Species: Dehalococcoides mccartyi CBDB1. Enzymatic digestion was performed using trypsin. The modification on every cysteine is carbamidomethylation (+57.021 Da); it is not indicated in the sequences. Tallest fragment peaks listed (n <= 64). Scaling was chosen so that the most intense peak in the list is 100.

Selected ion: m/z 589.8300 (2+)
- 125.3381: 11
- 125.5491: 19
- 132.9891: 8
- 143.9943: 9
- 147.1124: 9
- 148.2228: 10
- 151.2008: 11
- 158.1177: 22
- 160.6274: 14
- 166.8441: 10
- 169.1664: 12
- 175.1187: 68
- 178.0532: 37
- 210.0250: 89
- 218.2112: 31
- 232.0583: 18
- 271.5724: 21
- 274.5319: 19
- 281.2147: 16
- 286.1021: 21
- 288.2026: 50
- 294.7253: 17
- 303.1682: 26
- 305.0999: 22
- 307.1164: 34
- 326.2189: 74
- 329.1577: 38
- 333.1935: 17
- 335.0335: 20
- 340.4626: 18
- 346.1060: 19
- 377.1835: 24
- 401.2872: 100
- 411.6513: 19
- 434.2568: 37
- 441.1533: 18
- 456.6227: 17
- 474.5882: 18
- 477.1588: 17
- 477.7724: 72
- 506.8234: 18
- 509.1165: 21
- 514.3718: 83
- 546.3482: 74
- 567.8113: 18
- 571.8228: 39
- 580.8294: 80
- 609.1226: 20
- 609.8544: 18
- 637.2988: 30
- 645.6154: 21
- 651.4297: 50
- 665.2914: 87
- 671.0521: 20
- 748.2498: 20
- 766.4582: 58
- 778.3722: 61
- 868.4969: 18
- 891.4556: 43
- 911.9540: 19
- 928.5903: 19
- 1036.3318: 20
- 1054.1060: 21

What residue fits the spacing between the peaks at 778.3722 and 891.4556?
The residue mass of leucine or isoleucine (L/I) is 113.0841, which matches the gap of 113.0834.

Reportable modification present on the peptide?
Affirmative: cyclisation to pyroglutamate on the N-terminus.

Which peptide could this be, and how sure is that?
[-17.0265]-QLSTDHILLR
Confidence in the match: very high

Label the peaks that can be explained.
* 175.1187 = y1
* 288.2026 = y2
* 326.2189 = y5^2
* 401.2872 = y3
* 434.2568 = y7^2
* 477.7724 = y8^2
* 514.3718 = y4
* 580.8294 = parent-H2O^2
* 637.2988 = a6
* 651.4297 = y5
* 665.2914 = b6
* 766.4582 = y6
* 778.3722 = b7
* 891.4556 = b8

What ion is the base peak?
The peak at m/z 401.2872 belongs to y3, i.e. the last 3 residues (LLR), charge 1+.

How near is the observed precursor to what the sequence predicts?
Computed m/z 589.8300, giving -0.1 ppm error.

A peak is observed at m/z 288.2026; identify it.
m/z: 288.2026 | Ion: y2 | Description: the last 2 residues (LR), charge 1+

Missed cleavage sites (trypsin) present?
It has none.